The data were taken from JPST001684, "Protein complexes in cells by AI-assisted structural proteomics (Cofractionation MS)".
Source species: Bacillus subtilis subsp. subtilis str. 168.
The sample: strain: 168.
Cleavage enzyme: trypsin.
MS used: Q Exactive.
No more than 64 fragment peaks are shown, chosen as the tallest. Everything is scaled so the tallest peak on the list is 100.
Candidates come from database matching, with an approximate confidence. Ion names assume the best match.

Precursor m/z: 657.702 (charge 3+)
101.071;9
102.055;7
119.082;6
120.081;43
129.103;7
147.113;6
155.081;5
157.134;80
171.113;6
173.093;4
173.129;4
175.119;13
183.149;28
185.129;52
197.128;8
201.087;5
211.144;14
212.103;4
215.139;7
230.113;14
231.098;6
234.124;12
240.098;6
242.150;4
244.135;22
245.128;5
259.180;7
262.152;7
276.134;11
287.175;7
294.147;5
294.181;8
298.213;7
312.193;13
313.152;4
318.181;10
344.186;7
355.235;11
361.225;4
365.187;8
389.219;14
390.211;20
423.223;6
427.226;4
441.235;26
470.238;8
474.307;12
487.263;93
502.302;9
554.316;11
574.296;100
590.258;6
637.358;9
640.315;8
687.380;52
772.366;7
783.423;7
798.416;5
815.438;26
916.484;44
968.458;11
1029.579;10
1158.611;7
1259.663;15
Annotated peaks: 175.119 = y1+ +R, 262.152 = y2+ +S, 390.211 = y4+ +GA, 487.263 = y5+ +P, 244.135 = y5++, 574.296 = y6+ +S, 687.380 = y7+ +L, 815.438 = y8+ +Q, 916.484 = y9+ +T, 1029.579 = y10+ +I, 1158.611 = y11+ +E, 1259.663 = y12+ +T, 185.129 = b2+ +AI, 298.213 = b3+ +L, 355.235 = b4+ +G, 502.302 = b5+ +F, 470.238 = y5-NH3+, 798.416 = y8-NH3+, 157.134 = a2+, 474.307 = a5+, 155.081 = PG internal, 171.113 = LG internal, 183.149 = PI-CO internal, 197.128 = IT-H2O internal, 211.144 = PI internal, 212.103 = TQ-H2O internal, 215.139 = IT internal, 230.113 = TQ internal, 231.098 = TE internal, 242.150 = QL internal, 245.128 = FP internal, 294.181 = PIT-H2O internal, 312.193 = PIT internal, 313.152 = SPGA internal, 318.181 = LGF internal, 441.235 = PITE internal, 554.316 = PITEI internal, 101.071 = imm Q, 102.055 = imm E, 120.081 = imm F
Assignment: AILGFPITEITQLSPGASR (prob. 0.99)
PTMs: none
Chemical formula: C89H147N23O27
Theoretical neutral mass: 1970.0837 Da
Explained intensity: 83%
Bonds covered: 15 of 18
Protein's organism: Bacillus subtilis
Measured neutral mass: 1970.084 Da